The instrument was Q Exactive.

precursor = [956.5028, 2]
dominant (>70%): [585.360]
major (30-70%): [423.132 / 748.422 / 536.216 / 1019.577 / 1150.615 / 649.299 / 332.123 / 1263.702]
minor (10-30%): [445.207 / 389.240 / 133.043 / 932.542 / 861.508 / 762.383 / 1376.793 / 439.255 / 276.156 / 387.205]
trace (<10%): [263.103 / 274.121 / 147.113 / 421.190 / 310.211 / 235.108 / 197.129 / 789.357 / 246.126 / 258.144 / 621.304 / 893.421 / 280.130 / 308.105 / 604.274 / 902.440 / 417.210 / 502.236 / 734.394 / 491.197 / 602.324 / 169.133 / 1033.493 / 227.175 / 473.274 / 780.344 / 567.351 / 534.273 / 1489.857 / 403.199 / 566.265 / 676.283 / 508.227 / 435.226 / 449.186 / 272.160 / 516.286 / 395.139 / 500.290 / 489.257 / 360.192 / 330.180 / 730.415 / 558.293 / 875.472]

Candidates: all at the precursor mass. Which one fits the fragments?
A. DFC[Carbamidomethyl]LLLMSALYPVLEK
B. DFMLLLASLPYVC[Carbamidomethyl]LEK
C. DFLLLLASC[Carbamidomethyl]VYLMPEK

DFC[Carbamidomethyl]LLLMSALYPVLEK (A). Series b and y, matched ions: 18 for A, 4 for B and 4 for C.

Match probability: 99%
Fragment ions:
- 585.360: y5
- 423.132: b3
- 748.422: y6
- 536.216: b4
- 1019.577: y9
- 1150.615: y10
- 649.299: b5
- 1263.702: y11
- 389.240: y3
- 133.043: imm. C(cam)
- 932.542: y8
- 861.508: y7
- 762.383: b6
- 1376.793: y12
- 439.255: internal-PVLE
- 276.156: y2
- 387.205: internal-C[Carbamidomethyl]LL
- 263.103: b2
- 274.121: internal-C[Carbamidomethyl]L
- 147.113: y1
- 421.190: internal-FC[Carbamidomethyl]L
- 310.211: internal-PVL
- 235.108: a2
- 197.129: internal-PV
- 246.126: internal-C[Carbamidomethyl]L-CO
- 258.144: y2-H2O
- 621.304: a5
- 893.421: b7
- 308.105: internal-FC[Carbamidomethyl]
- 734.394: a6
- 169.133: internal-PV-CO
- 227.175: internal-LL
- 473.274: internal-LYPV
- 567.351: y5-H2O
- 534.273: internal-FC[Carbamidomethyl]LL
- 1489.857: y13
- 403.199: internal-LMSA
- 508.227: a4
- 435.226: internal-SALY
- 272.160: internal-SAL
- 395.139: a3
- 500.290: internal-C[Carbamidomethyl]LLL
- 360.192: internal-YPV
- 730.415: y6-H2O